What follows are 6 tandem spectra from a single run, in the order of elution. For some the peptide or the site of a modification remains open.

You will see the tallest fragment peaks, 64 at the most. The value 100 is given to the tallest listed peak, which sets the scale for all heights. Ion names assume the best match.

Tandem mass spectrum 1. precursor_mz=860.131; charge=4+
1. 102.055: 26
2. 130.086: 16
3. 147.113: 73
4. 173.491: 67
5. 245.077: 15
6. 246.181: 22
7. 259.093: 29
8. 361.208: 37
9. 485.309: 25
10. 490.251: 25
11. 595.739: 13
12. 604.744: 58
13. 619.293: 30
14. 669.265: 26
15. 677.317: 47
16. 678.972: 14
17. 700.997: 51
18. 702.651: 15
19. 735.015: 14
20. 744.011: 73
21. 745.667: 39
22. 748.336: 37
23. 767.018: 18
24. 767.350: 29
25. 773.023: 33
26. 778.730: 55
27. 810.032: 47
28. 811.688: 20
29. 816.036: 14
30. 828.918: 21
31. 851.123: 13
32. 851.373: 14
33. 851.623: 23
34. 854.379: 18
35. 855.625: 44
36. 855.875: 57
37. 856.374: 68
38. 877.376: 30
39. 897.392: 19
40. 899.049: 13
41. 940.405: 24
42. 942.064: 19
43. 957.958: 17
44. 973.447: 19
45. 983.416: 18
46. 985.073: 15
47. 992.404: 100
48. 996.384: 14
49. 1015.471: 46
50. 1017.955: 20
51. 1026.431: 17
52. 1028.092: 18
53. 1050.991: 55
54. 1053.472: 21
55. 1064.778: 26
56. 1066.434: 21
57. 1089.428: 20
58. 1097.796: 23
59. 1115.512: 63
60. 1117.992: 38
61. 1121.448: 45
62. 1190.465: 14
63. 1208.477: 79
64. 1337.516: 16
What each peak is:
992.404  y8
1208.477  y10
147.113  y1
744.011  b21+++
1115.512  b21++
604.744  y10++
855.875  parent-NH3++++
1050.991  b20++
700.997  b20+++
677.317  b19+++
1015.471  b19++
1121.448  y9
855.625  parent-H2O++++
361.208  y3
748.336  y6
773.023  b22+++
619.293  y5
877.376  y7
259.093  int. EE
102.055  imm E
669.265  y11++
1064.778  b29+++
490.251  y4
940.405  b26+++
1097.796  b30+++
246.181  y2
828.918  b16++
897.392  b25+++
983.416  b27+++
854.379  b24+++
1026.431  b28+++
957.958  b18++
1337.516  y11
130.086  y1-NH3
245.077  int. ED
816.036  b23+++
1190.465  y10-H2O
595.739  y10-H2O++
Call: (+57.02)-C(+57.02)GSGPVHISGQHLVAVEEDAESEDEEEEDVK
Reliability: 0.10
Alternative assignments: C(+57.02)GSGPVH(+57.02)ISGQHLVAVEEDAESEDEEEEDVK (0.10); C(+57.02)GSGPVHISGQH(+57.02)LVAVEEDAESEDEEEEDVK (0.05)
The peaks do not settle the modification site.

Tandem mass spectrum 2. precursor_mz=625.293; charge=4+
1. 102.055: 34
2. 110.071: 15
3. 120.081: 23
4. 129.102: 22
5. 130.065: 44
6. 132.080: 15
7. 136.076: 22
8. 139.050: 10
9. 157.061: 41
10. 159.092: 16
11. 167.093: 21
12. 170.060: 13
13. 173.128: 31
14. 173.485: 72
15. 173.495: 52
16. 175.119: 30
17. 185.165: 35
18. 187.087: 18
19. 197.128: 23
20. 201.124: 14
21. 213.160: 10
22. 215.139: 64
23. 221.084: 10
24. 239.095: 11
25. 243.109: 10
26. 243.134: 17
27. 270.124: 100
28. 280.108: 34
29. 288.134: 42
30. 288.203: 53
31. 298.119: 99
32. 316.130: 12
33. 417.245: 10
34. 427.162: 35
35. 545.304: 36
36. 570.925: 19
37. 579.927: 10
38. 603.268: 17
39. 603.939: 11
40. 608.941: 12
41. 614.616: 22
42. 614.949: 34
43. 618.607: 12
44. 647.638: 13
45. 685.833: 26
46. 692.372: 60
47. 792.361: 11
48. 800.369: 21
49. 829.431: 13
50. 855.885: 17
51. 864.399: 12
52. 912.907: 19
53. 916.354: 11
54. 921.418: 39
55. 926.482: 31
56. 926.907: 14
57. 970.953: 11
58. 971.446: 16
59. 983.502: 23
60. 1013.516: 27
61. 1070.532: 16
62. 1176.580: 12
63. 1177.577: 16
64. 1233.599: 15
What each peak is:
298.119  b2-H2O
215.139  int. EI-CO
692.372  y5
288.203  y2
288.134  a2
921.418  y14++
545.304  y4
427.162  b3-H2O
185.165  int. IV-CO
614.949  y14+++ M+1
102.055  a1
926.482  y7
175.119  y1
1013.516  y8
685.833  y10++
120.081  imm F
614.616  y14+++
136.076  imm Y
800.369  y12++
912.907  y14-NH3++
855.885  y13-NH3++
243.134  int. EI
971.446  y15++ M+1
159.092  imm W
1177.577  y9 M+1
110.071  imm H
829.431  y6
647.638  y15+++
1176.580  y9
864.399  y13++
316.130  b2
970.953  y15++
213.160  int. IV
243.109  int. NQ
417.245  y3
Call: EWEIVNQDNH(+57.02)YSPHFQEIR
Reliability: 0.70

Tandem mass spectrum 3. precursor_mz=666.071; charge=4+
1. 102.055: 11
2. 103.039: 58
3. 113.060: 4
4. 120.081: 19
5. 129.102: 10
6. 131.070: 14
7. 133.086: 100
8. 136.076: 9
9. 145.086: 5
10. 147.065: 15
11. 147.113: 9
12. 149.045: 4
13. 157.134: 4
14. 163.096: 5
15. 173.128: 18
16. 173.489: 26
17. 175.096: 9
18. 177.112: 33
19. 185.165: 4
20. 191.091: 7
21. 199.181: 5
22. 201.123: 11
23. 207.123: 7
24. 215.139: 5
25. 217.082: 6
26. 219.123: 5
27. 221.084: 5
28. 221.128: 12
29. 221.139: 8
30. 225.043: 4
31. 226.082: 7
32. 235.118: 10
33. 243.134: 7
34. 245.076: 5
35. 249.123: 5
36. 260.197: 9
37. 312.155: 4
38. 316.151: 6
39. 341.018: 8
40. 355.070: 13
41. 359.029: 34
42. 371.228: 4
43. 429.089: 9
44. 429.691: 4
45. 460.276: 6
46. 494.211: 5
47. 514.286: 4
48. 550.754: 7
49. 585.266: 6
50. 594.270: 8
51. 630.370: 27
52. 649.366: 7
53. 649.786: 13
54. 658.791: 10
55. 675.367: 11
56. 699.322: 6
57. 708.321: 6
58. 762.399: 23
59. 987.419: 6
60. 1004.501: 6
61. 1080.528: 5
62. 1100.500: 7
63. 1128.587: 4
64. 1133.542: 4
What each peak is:
762.399  y7
120.081  imm F
649.786  b11-H2O++
675.367  y6
102.055  imm E
129.102  y1-H2O
658.791  b11++
147.113  y1
260.197  y2
594.270  b10++
1100.500  b9
550.754  b9++
1004.501  y9
708.321  b12++
460.276  y4
987.419  b8
316.151  int. SEV
699.322  b12-H2O++
585.266  b10-H2O++
494.211  b8++
429.691  b7++
1133.542  y10
371.228  y3-H2O
Call: KH(+57.02)SGFEDELSEVLENQSSQAELK
Reliability: 0.30
Alternative assignments: (+57.02)-KHSGFEDELSEVLENQSSQAELK (0.20); K(+57.02)HSGFEDELSEVLENQSSQAELK (0.15)
The peaks do not settle the modification site.

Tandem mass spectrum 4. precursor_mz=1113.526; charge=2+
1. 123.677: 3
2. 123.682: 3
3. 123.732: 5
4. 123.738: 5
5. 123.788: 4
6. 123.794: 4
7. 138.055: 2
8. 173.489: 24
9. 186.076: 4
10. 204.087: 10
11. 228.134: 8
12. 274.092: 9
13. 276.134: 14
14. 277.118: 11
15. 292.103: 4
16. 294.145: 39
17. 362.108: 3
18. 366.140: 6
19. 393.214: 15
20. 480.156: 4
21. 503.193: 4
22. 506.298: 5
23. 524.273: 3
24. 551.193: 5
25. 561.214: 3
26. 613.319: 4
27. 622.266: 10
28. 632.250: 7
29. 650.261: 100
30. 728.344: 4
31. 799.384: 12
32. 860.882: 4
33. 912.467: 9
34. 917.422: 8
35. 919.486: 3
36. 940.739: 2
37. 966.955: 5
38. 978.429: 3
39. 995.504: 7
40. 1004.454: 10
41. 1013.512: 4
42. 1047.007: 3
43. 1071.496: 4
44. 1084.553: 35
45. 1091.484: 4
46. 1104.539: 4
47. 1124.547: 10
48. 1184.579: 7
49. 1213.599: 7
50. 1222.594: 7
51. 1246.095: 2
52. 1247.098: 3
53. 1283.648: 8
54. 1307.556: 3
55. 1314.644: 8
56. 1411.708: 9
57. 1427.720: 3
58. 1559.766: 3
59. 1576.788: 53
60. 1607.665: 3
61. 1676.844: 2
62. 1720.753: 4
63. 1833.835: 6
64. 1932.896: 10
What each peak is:
650.261  b6
1576.788  y15
294.145  y2
393.214  y3
276.134  y2-H2O
277.118  y2-NH3
1932.896  b19
622.266  a6
1004.454  b10
228.134  int. VQ
632.250  b6-H2O
1222.594  y11
1833.835  b18
506.298  y4
551.193  b5
1720.753  b17
480.156  b4
1091.484  b11
1307.556  b13
919.486  y8
1607.665  b16
1559.766  y15-NH3
Call: FC(+57.02)GDAVPGSISSEGNELLVQF
Reliability: 0.99
Modifications: carbamidomethylation on C2; Intensity explained: 55%; Species: Homo sapiens; Order taken from the database: F1-D4, P7-I10, S12-E13, G14-E16, Q20-F21

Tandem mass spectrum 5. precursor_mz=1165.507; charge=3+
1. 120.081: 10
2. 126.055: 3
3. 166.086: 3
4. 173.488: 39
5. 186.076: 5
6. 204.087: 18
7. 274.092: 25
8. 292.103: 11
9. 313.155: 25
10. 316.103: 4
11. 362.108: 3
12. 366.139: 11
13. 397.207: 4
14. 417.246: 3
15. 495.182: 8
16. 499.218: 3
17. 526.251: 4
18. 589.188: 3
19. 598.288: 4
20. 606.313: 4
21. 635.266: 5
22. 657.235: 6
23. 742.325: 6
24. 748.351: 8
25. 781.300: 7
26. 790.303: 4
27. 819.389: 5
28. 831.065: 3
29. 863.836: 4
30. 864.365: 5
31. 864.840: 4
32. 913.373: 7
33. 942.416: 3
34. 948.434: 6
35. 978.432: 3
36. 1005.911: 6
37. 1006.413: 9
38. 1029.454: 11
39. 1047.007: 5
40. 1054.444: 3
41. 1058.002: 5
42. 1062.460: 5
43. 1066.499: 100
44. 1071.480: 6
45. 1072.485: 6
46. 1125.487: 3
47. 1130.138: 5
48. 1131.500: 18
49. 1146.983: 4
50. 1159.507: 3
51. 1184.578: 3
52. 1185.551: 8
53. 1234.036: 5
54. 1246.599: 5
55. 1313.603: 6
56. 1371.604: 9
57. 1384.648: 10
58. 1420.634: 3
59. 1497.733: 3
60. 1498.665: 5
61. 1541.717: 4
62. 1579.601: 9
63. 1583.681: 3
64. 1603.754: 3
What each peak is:
313.155  y2
1029.454  y9
120.081  imm F
1579.601  b15
1371.604  y13
1185.551  y11
1541.717  y15
598.288  y5
942.416  y8
499.218  y4
1159.507  parent-H2O+++
166.086  y1
Call: TDADSESDNSDNNTIFVQGLGEGVSTDQVGEFF
Reliability: 0.90
Modifications: none; Intensity explained: 17%; Species: Homo sapiens; Order taken from the database: T1-I15, F16-Q18, G19-L20, G21-E22, G23-V24, T26-Q28, G30-E31

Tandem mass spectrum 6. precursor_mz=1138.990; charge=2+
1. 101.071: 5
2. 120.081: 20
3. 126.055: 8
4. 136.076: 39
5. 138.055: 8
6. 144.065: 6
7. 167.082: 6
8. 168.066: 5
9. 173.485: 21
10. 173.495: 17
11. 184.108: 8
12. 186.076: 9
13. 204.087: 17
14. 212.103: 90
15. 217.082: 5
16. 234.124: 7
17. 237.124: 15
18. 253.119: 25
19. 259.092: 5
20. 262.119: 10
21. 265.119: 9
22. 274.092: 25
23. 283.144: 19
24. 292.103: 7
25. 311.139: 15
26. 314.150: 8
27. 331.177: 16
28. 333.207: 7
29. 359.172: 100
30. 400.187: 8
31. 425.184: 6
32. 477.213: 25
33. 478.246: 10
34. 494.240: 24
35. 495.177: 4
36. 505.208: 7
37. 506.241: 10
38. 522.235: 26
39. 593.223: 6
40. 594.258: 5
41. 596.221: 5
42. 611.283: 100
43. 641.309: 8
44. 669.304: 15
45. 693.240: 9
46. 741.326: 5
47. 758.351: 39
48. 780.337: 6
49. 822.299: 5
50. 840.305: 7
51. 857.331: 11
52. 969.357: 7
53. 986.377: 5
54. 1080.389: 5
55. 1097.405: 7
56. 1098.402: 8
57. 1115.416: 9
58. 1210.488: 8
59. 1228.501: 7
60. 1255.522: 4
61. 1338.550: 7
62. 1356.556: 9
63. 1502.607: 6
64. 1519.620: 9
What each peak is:
611.283  y5
359.172  int. FPN
136.076  imm Y
758.351  y6
522.235  int. YFPN
253.119  y2
120.081  imm F
237.124  a2
857.331  b7
506.241  int. FPNF
1356.556  b11
1115.416  b9
1519.620  b12
265.119  b2
693.240  b6-NH3
400.187  y3
1210.488  b10-H2O
1098.402  b9-H2O M+1
1338.550  b11-H2O
1097.405  b9-H2O
840.305  b7-NH3
1228.501  b10
1502.607  b12-NH3
425.184  int. NFY
986.377  b8
596.221  b5
741.326  y6-NH3
101.071  imm Q
594.258  y5-NH3
Call: TYSEDNFEELQYFPNFYA
Reliability: 0.99
Modifications: none; Intensity explained: 54%; Species: Homo sapiens; Order taken from the database: T1-Y2, S3-D5, N6-F7, P14-N15, Y17-A18

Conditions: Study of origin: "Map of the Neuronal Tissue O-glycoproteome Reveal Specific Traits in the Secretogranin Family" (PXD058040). In terms of species, the sample is from Homo sapiens. Sample conditions: strain: SH-SY5Y; material: conditioned culture medium (secretome); genotype: wild type; medium: serum-free RPMI. Protein cleavage by trypsin. MS/MS on Orbitrap Fusion, fragmentation by HCD.